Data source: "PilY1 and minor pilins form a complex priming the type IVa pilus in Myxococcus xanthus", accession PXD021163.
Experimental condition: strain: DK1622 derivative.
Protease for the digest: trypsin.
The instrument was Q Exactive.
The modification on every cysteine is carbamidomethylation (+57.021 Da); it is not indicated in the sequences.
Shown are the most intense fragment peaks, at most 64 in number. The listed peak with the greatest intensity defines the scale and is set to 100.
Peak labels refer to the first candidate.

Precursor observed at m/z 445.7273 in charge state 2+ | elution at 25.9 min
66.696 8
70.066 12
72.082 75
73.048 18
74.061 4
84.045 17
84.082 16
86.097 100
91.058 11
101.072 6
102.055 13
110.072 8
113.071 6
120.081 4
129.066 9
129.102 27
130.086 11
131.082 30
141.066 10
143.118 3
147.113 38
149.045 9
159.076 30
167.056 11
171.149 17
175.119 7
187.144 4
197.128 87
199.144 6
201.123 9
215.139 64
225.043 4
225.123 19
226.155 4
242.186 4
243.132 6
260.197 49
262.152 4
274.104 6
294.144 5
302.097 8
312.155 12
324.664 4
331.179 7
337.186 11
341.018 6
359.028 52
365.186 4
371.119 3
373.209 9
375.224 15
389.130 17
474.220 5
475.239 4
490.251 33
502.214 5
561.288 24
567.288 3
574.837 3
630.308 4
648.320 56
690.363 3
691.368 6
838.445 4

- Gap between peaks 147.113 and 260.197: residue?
  The gap amounts to 113.084; the matching residue is leucine or isoleucine (L/I) at residue mass 113.084.

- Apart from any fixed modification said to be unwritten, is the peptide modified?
  No, none to report.

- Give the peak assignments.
  147.113 [y1+ +K], 260.197 [y2+ +L], 375.224 [y3+ +D], 490.251 [y4+ +D], 561.288 [y5+ +A], 648.320 [y6+ +S], 324.664 [y6++], 243.132 [b2+ +EL], 129.102 [y1-H2O+], 130.086 [y1-NH3+], 242.186 [y2-H2O+], 630.308 [y6-H2O+], 225.123 [b2-H2O+], 312.155 [b3-H2O+], 102.055 [a1+], 215.139 [a2+], 131.082 [internal SA-CO], 141.066 [internal SA-H2O], 159.076 [internal SA], 201.123 [internal LS], 274.104 [internal SAD], 302.097 [internal ADD], 389.130 [internal SADD], 84.045 [imm(E-H2O)], 84.082 [imm(K-NH3)], 86.097 [imm(L/I)]

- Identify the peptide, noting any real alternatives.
  ELSADDLK
Estimated confidence: high

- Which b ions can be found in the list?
  b2.

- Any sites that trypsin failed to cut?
  No missed sites.